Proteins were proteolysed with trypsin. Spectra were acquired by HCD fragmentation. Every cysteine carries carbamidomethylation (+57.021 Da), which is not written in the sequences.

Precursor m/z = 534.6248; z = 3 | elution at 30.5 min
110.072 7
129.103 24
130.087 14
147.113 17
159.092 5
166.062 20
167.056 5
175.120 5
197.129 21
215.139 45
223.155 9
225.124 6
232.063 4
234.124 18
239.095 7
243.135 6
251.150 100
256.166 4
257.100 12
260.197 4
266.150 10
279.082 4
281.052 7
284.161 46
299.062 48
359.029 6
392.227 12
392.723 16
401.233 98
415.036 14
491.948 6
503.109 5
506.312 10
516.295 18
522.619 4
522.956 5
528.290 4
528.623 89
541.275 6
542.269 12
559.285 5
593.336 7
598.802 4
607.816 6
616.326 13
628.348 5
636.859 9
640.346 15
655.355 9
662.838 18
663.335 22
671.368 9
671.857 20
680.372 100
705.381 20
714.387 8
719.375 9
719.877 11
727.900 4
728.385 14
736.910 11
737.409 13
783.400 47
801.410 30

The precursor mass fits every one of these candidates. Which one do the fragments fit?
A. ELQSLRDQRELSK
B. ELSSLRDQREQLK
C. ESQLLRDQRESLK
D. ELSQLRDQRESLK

Final answer: B, ELSSLRDQREQLK. Matched b and y ions by option: 5 for A, 11 for B, 4 for C and 7 for D.

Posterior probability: 98%
Peak identities: 680.372 -> y11²⁺, 401.233 -> y6²⁺, 528.623 -> precursor-H2O³⁺, 783.400 -> b7-H2O, 215.139 -> a2, 801.410 -> b7, 129.103 -> y1-H2O, 663.335 -> b11-H2O²⁺ M+1, 671.857 -> y11-NH3²⁺, 662.838 -> b11-H2O²⁺, 147.113 -> y1, 392.723 -> y6-NH3²⁺, 130.087 -> y1-NH3, 728.385 -> b12²⁺, 737.409 -> y12²⁺ M+1, 392.227 -> y6-H2O²⁺, 542.269 -> QREQ internal, 719.877 -> b12-H2O²⁺ M+1, 736.910 -> y12²⁺, 719.375 -> b12-H2O²⁺, 671.368 -> y11-H2O²⁺, 636.859 -> y10²⁺, 593.336 -> y9²⁺, 243.135 -> b2, 225.124 -> b2-H2O, 607.816 -> b10²⁺, 628.348 -> y10-NH3²⁺, 260.197 -> y2, 598.802 -> b10-H2O²⁺, 528.290 -> y8-NH3²⁺